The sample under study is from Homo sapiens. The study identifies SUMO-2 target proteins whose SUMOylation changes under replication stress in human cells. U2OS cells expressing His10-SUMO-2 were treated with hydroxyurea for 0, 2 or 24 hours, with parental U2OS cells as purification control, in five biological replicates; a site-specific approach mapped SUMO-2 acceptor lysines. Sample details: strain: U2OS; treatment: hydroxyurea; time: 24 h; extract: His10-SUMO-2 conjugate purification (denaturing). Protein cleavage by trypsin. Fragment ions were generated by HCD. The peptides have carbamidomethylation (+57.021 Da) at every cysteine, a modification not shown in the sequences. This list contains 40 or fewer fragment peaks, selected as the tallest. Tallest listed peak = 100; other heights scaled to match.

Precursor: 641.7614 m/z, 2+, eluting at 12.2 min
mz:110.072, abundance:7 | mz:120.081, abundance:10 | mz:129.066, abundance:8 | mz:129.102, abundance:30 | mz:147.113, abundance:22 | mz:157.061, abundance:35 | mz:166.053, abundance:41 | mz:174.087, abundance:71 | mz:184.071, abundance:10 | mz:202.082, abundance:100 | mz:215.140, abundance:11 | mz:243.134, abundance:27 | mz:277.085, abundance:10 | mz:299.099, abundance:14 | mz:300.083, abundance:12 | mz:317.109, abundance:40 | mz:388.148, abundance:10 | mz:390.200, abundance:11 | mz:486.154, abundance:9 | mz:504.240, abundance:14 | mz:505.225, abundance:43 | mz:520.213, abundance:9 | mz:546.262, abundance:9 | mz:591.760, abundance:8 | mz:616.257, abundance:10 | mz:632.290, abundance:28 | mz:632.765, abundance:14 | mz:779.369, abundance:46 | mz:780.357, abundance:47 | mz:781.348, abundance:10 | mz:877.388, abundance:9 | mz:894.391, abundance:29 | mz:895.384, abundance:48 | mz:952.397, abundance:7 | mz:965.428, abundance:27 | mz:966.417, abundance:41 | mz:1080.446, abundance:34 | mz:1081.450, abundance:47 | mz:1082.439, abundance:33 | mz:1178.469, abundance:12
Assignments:
120.081: Imm-F
129.102: y1-H2O
147.113: y1
174.087: a2
184.071: b2-H2O
202.082: b2
299.099: b3-H2O
300.083: b3-NH3
317.109: b3
388.148: b4
390.200: y3
486.154: b5-NH3
505.225: y4
616.257: y5-NH3
632.765: precursor-H2O++
780.357: y6
895.384: y7
966.417: y8
1081.450: y9
Best candidate: NSDADFQN[Deamidated]NEK
Confidence in the match: leaning, 80%
Also possible: NSDADFQ[Deamidated]NNEK, doubtful, 15%
Protein's organism: Homo sapiens